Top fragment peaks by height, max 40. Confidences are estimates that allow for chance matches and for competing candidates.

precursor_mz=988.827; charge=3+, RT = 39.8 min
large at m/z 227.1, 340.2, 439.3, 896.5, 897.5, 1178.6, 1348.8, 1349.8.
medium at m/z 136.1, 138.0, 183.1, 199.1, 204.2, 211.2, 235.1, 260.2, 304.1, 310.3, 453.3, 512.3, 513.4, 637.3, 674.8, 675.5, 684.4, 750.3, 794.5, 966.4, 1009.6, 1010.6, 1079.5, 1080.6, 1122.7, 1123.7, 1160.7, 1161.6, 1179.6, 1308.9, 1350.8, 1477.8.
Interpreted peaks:
y8: 896.5
y12: 1348.8
y12+i: 1349.8
y8+i: 897.5
b11: 1178.6
y9: 1009.6
y6: 684.4
b3-H2O: 304.1
y4: 512.3
b11+i: 1179.6
y10: 1122.7
b10: 1079.5
y9+i: 1010.6
b2: 235.1
b11-NH3: 1161.6
y10+i: 1123.7
y2: 260.2
b22-H2O²⁺ or b11-H2O: 1160.7
b10+i: 1080.6
b9: 966.4
y13: 1477.8
imm Y: 136.1
b7: 794.5
Match: YASICQQN(deam)GIVPIVEPEILPDGDHDLK
Estimated probability: 0.85
Elemental formula: C131H206N32O44S | Matched intensity: 62% | Precursor neutral mass: 2963.459 Da

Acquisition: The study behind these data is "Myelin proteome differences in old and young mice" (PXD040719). Species of origin: Mus musculus. The sample: strain: C57BL/6J; material: sciatic nerve myelin fraction (pooled nerves); extract: myelin isolated by sucrose gradient ultracentrifugation. The protease here was trypsin. MS2 spectra: HCD, acquired on Orbitrap Fusion Lumos. Fragment m/z values are accurate only to about 0.5.